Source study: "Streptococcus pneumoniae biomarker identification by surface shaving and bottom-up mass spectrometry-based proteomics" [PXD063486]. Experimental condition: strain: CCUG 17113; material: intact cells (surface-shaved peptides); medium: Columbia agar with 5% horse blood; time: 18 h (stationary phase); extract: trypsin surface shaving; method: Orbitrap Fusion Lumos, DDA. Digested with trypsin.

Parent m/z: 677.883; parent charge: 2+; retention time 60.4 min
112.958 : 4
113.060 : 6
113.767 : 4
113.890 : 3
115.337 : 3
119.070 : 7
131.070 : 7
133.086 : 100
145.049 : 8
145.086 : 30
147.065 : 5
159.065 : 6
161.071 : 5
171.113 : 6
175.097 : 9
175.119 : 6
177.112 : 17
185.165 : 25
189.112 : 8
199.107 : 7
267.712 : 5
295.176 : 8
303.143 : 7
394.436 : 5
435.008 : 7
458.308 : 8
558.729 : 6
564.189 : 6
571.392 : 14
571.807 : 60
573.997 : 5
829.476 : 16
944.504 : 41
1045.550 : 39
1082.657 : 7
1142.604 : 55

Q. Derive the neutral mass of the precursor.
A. 1353.751 Da [(m/z − 1.00728) × 2].

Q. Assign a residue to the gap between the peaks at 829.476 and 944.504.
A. Here the gap is 115.028, a match for aspartate (D) with its residue mass of 115.027.

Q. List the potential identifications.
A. VIPTDEELVIAR (0.99)

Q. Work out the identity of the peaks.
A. [(171.113, "int(PT-CO)"), (175.119, "y_1"), (185.165, "a_2"), (199.107, "int(PT)"), (458.308, "y_4"), (571.392, "y_5"), (571.807, "y_10²⁺"), (829.476, "y_7"), (944.504, "y_8"), (1045.550, "y_9"), (1142.604, "y_10")]

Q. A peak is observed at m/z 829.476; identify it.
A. Identity of m/z 829.476: y_7 - the last 7 residues (EELVIAR), charge 1+.

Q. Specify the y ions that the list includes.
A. y1, y4, y5, y7, y8, y9 and y10.

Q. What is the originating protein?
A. Acetate kinase (ackA, P63413), residues 378 to 389.